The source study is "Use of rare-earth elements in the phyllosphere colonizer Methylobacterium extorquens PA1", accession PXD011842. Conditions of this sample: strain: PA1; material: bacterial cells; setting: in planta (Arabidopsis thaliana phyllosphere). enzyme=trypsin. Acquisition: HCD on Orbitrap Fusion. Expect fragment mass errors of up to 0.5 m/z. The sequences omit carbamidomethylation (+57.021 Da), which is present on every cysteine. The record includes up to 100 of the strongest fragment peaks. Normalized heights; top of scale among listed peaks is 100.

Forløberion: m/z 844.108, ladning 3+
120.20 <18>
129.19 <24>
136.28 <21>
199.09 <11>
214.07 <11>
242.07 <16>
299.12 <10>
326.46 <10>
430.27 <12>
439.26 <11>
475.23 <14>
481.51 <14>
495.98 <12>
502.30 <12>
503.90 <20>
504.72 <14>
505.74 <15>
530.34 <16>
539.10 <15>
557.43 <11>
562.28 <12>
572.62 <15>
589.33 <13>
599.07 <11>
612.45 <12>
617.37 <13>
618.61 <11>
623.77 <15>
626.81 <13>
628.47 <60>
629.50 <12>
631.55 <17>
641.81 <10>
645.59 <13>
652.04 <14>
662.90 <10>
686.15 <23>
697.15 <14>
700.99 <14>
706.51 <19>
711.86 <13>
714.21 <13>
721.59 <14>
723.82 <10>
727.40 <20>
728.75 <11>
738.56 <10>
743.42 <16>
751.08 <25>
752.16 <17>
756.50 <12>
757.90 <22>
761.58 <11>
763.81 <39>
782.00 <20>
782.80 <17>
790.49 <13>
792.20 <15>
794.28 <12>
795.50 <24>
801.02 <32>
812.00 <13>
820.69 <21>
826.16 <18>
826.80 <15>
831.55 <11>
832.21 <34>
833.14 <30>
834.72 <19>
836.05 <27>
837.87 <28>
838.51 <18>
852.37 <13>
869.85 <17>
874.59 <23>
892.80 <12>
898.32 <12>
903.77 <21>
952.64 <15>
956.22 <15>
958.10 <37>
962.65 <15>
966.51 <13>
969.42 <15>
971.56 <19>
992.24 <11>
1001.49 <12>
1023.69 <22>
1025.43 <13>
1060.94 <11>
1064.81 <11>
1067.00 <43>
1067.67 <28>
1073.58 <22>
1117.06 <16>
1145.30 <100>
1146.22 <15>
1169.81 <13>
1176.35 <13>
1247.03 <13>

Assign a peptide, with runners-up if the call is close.
IQGVSNTHDYIASAFGLKPEQVR
ID confidence: 99%

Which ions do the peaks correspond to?
628.47 -> y5, 756.50 -> y6, 1073.58 -> y9, 652.04 -> y12²⁺, 966.51 -> y17²⁺, 1023.69 -> y18²⁺, 1067.00 -> y19²⁺, 1145.30 -> y21²⁺, 763.81 -> y21³⁺, 299.12 -> b3, 952.64 -> b9, 831.55 -> b16²⁺, 738.56 -> y6-H2O, 120.20 -> F immonium, 136.28 -> Y immonium, 629.50 -> y5 iso1

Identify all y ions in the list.
y5, y6, y9, y12, y17, y18, y19 and y21.